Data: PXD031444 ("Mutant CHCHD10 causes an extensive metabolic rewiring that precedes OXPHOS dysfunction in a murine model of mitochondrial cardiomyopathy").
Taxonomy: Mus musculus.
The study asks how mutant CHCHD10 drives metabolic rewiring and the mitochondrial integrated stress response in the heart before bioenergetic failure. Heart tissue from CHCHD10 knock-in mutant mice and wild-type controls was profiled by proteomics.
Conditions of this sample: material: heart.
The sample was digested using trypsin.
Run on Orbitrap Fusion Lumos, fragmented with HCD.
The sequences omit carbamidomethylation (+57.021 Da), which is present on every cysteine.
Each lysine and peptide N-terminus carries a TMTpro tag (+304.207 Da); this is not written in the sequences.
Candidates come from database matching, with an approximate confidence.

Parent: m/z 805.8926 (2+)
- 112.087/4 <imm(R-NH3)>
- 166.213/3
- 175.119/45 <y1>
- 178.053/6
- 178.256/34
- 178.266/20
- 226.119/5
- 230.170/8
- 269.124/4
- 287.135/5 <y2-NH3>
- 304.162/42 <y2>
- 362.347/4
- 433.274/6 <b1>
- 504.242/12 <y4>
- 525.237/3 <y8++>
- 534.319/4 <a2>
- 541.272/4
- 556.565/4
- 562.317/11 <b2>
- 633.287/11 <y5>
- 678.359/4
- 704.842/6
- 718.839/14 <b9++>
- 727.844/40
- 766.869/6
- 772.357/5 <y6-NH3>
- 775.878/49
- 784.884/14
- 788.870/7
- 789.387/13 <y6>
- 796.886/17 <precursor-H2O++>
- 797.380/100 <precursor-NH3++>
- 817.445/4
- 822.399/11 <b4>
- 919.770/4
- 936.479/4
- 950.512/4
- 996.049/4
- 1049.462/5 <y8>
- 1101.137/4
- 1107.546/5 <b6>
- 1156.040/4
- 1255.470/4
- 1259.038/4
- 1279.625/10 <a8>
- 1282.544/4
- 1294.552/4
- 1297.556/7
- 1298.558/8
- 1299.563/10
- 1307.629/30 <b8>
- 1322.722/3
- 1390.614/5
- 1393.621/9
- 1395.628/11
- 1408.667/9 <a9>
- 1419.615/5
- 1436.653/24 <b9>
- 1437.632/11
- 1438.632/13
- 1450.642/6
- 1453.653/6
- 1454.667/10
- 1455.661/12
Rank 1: QEMEREAEER, 0.99
Modifications: only the fixed ones | Elemental formula: C58[13C]7H108N18[15N]2O25S | Calculated monoisotopic mass: 1609.7691 Da | Cleavages seen: 7 of 9 | Protein: Troponin I, cardiac muscle (Tnni3, P48787) | Position in protein: 60-69